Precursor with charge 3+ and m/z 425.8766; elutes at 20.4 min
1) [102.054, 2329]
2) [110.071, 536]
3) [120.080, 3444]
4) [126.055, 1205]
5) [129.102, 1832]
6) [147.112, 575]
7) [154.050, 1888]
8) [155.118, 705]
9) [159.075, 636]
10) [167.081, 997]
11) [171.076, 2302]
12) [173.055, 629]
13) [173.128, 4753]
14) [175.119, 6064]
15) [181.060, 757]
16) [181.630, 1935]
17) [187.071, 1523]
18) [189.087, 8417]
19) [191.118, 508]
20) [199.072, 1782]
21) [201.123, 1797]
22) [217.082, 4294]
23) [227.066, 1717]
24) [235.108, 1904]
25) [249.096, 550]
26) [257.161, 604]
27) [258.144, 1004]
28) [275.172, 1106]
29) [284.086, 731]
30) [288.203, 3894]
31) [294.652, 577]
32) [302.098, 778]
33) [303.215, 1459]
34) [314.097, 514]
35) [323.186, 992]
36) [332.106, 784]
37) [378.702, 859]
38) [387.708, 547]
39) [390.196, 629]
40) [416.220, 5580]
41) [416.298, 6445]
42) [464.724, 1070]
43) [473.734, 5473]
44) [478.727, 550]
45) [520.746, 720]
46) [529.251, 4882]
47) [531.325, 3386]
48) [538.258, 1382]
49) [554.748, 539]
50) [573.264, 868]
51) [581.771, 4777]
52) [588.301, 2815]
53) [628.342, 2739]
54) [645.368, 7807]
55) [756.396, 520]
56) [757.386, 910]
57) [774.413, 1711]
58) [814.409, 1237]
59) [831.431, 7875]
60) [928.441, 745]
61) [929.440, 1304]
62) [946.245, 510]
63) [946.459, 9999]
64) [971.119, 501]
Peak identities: 946.46 = y8, 189.09 = SE-CO internal, 831.43 = y7, 645.37 = y5, 416.30 = y3, 175.12 = y1, 416.22 = y7^2, 473.73 = y8^2, 529.25 = y9-H2O^2, 581.77 = y10^2, 173.13 = a2, 217.08 = SE internal, 288.20 = y2, 531.33 = y4, 628.34 = y5-NH3, 102.05 = imm. E, 201.12 = b2, 199.07 = SE-H2O internal, 774.41 = y6, 187.07 = GE internal, 538.26 = y9^2, 929.44 = y8-NH3, 814.41 = y7-NH3, 464.72 = y8-H2O^2, 323.19 = y5^2, 757.39 = y6-NH3, 378.70 = y6-H2O^2, 332.11 = SED internal, 302.10 = EDG internal, 928.44 = y8-H2O, 284.09 = EDG-H2O internal, 159.08 = GE-CO internal, 173.06 = DG internal, 257.16 = y4-H2O^2, 387.71 = y6^2, 756.40 = y6-H2O, 314.10 = SED-H2O internal
Sequence: LSEDGENDKLR, very high
Modified residues: none | Chemical formula: C51H86N16O22 | Precursor mass error: -1.8 ppm | Explained intensity: 77% | Cleavages seen: 10 of 10 | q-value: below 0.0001 | Measured neutral mass: 1274.608 Da | Order taken from the database: none

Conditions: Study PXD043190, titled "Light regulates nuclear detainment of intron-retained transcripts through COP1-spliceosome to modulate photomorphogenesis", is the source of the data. The sample comes from Arabidopsis thaliana. Conditions of this sample: genotype: DCS2 overexpression (YFP tag); treatment: immunoprecipitation bait DCS2 (YFP tag). The digestion used trypsin. Instrument: Orbitrap Fusion; fragmentation: HCD.